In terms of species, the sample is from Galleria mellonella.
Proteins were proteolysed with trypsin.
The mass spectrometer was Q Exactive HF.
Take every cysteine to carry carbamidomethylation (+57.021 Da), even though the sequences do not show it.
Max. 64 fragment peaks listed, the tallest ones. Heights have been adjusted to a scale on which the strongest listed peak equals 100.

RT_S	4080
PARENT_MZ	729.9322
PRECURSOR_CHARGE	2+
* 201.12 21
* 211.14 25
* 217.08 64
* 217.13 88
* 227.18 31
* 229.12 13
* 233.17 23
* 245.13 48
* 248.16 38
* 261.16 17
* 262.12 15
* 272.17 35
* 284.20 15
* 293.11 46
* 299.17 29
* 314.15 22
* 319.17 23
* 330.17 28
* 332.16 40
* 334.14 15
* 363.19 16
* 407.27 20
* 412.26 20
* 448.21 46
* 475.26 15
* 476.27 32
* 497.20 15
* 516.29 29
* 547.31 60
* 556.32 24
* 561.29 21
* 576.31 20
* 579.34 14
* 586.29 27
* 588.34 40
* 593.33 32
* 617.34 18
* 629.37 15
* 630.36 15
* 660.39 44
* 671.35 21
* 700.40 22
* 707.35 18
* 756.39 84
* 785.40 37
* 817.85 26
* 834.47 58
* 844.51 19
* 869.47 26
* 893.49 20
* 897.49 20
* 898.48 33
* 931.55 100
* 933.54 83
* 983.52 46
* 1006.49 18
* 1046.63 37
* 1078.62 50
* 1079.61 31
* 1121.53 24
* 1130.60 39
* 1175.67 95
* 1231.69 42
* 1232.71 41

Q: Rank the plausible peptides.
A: {"LGIPFSLAIALDTK": "near certain, 99%"}

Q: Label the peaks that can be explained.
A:
248.16,y2
363.19,y3
476.27,y4
547.31,y5
660.39,y6
844.51,y8
931.55,y9
1078.62,y10
1175.67,y11
588.34,y11^2+
284.20,b3
579.34,y11-H2O^2+
314.15,int(PFS-H2O)
332.16,int(PFS)
516.29,int(PFSLA)
629.37,int(PFSLAI)
Looks chimeric with: TDLFNIYGEFIK/2 at m/z 730.38, with b2 217.08, b3 330.17, y3 407.27, y5 593.33, y6 756.39, y8 983.52